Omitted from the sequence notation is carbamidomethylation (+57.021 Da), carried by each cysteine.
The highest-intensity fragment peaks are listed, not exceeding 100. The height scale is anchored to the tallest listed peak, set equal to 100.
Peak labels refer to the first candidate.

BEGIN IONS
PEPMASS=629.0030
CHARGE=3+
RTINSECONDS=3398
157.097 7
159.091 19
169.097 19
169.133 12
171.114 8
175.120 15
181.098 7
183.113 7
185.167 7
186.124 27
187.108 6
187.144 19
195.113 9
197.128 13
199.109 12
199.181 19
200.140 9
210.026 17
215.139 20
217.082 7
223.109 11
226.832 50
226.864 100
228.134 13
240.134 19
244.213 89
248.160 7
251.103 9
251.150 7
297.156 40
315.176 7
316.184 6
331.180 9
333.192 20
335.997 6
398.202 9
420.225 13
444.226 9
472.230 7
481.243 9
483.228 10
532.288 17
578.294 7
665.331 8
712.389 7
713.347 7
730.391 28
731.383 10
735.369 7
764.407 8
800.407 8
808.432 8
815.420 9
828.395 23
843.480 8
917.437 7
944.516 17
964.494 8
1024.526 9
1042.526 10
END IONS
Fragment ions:
y2 +WK 333.192
y4 +AQ 532.288
y5++ +P 315.176
y6 +T 730.391
y7 +L 843.480
y8 +T 944.516
b2 +GK 186.124
b4 +YA 420.225
b6 +AS 578.294
b7 +S 665.331
b8 +Y 828.395
b10 +LT 1042.526
y3-NH3 444.226
y6-H2O 712.389
b2-NH3 169.097
b3-H2O 331.180
b10-H2O 1024.526
int PAQ 297.156
int TPAQ 398.202
W immonium 159.091
Possible peptides:
- GKYAASSYLTLTPAQWK (confidence 99%)
Monoisotopic mass: 1883.9781 Da
Intensity explained: 33%
Cleavages seen: 11 of 16
From protein: Immmunoglobulin lambda light chain variable region (IGL, A0A0A1E6L5)
Position in protein: 194-210
Protein's organism: Equus caballus
Observed mass: 1883.987 Da
Stretches of unproven order: G1-K2, Y3-A4, A5-S6, A14-Q15, W16-K17

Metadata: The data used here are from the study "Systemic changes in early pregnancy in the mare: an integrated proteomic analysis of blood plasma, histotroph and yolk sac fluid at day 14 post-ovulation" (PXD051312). Sample source (organism): Equus caballus. Sample details: health: non-pregnant; time: day 14 post-ovulation. Protease for the digest: trypsin. For these spectra the fragmentation method was HCD.